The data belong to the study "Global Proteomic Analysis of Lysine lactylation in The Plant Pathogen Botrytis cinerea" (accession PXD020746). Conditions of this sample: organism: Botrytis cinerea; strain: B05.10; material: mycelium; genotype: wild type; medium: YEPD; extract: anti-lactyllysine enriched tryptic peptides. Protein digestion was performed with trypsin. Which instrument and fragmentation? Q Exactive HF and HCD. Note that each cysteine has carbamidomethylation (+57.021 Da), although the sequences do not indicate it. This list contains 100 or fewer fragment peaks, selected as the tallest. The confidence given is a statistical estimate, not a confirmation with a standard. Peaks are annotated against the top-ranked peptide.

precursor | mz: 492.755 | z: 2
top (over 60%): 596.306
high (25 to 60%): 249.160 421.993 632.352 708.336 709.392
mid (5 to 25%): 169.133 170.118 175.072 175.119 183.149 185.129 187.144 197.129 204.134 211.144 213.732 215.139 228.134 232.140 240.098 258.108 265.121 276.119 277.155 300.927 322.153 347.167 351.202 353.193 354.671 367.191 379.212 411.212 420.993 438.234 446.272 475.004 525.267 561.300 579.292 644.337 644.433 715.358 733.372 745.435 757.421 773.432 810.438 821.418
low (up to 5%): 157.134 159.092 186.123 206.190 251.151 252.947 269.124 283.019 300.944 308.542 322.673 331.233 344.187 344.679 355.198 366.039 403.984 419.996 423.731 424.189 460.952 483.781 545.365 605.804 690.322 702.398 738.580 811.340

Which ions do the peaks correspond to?
204.134 → y_2+
351.202 → y_3+
438.234 → y_4+
525.267 → y_5+
596.306 → y_6+
709.392 → y_7+
355.198 → y_7++
810.438 → y_8+
175.072 → b_2+
276.119 → b_3+
186.123 → y_2-H2O+
258.108 → b_3-H2O+

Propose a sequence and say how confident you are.
SSTIASSFGK - 0.99

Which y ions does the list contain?
y2, y3, y4, y5, y6, y7 and y8.

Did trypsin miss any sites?
Missed sites: 0.

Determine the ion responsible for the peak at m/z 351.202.
The ion at m/z 351.202 is y_3+, corresponding to the last 3 residues (FGK), charge 1+.